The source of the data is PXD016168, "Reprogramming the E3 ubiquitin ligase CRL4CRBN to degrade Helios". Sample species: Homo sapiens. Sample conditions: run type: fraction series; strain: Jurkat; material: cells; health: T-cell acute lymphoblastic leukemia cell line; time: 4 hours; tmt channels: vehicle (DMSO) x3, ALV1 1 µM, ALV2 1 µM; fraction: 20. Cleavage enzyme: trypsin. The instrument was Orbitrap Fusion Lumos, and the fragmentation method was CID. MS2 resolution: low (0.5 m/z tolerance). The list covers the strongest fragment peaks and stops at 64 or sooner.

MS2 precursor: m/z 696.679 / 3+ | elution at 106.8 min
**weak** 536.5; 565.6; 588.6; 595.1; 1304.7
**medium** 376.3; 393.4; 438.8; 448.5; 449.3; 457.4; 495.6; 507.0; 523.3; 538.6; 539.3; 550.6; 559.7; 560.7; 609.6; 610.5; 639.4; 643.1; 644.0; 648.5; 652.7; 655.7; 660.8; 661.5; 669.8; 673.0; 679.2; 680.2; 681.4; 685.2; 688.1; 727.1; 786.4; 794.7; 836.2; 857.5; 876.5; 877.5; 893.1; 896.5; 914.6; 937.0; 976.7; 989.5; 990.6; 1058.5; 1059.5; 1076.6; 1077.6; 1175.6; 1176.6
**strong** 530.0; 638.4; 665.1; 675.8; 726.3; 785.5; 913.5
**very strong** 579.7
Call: [TMT6plex]-EDSEDALSVQFDM[Oxidation]K[TMT6plex]
Posterior probability: 0.99
Could also be: none
Modified residues: a TMT 6/10/11-plex tag on the N-terminus, oxidation on M13 and a TMT 6/10/11-plex tag on K14; Chemical formula: C83[13C]8H144N18[15N]2O33S; Theoretical neutral mass: 2087.0134 Da; Share of listed intensity explained: 50%; Cleavages seen: 8 of 13; Order taken from the database: E1-A6
Ion assignments:
mz,ion
376.3,y(1)
393.4,y(4)(2+)
457.4,y(5)(2+)
495.6,b(7)(2+)
507.0,y(6)(2+)
523.3,y(2)
530.0,b(8)-18(2+)
550.6,y(7)(2+)
579.7,b(9)-18(2+)
638.4,y(3)
639.4,y(3)+i
726.3,b(11)(2+)
785.5,y(4)
876.5,b(6)
877.5,b(6)+i
896.5,y(5)-17
913.5,y(5)
989.5,b(7)
1058.5,b(8)-18
1076.6,b(8)
1175.6,b(9)